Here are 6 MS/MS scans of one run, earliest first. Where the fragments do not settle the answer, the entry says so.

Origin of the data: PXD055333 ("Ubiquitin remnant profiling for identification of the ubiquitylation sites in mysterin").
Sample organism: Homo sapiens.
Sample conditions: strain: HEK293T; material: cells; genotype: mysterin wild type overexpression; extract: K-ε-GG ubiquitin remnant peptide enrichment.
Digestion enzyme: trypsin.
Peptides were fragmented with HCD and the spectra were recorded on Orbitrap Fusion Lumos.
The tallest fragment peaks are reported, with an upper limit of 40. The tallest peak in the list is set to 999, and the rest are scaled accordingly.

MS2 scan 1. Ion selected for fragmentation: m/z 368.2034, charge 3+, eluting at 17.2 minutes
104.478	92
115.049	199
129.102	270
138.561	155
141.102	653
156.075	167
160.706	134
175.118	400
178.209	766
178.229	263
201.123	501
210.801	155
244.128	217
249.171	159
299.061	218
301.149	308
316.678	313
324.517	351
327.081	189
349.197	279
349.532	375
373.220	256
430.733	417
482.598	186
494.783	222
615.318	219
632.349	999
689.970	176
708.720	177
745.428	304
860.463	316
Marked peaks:
ion	m/z
y1+	175.118
y5+	632.349
y5++	316.678
y6+	745.428
y6++	373.220
y7+	860.463
y7++	430.733
y5-NH3+	615.318
Plausible peptides: {"K[+114.0429]DISQNKR": "leaning, 70%"}

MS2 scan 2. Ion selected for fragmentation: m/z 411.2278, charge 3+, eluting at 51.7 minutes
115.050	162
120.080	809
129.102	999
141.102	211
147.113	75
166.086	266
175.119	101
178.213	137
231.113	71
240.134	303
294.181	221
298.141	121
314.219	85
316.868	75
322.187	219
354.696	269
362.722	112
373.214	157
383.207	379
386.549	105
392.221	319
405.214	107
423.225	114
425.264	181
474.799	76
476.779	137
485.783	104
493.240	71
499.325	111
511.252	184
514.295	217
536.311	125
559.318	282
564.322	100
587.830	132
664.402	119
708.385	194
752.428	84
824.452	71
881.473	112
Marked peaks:
ion	m/z
y1+	147.113
y2+	294.181
y3+	536.311
y4+	664.402
y1-H2O+	129.102
Imm-F	120.080
Plausible peptides: {"[-17.0265]-QIDDLKK[+114.0429]FK": "tentative, 60%"}

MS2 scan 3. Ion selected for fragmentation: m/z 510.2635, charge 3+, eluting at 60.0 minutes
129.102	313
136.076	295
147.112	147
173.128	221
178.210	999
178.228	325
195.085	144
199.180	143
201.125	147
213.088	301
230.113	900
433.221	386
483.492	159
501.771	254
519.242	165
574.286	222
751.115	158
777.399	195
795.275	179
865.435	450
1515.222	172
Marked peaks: -
Plausible peptides: not identified

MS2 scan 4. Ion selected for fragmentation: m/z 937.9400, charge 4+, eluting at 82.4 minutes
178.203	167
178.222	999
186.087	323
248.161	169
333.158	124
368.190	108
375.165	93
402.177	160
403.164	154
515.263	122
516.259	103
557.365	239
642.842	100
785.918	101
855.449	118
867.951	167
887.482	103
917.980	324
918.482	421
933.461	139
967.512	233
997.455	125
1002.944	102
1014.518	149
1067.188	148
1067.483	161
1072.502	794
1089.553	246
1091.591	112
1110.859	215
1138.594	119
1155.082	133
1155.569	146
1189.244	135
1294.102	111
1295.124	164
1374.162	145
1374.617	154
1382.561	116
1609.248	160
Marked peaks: -
Plausible peptides: not identified

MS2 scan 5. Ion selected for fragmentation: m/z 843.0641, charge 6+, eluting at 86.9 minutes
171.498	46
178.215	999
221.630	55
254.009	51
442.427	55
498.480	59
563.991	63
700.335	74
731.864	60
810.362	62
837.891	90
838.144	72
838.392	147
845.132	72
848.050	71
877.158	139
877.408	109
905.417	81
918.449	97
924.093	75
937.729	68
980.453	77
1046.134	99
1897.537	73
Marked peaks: -
Plausible peptides: unidentified

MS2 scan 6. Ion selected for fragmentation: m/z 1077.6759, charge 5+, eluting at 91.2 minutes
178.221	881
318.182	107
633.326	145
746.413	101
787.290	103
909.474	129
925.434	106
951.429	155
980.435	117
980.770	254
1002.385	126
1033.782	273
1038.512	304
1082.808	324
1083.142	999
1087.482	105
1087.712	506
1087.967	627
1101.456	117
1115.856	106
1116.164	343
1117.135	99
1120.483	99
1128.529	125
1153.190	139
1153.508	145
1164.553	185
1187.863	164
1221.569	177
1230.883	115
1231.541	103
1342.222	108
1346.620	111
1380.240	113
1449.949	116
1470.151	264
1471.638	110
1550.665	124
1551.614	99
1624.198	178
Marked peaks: -
Plausible peptides: no confident match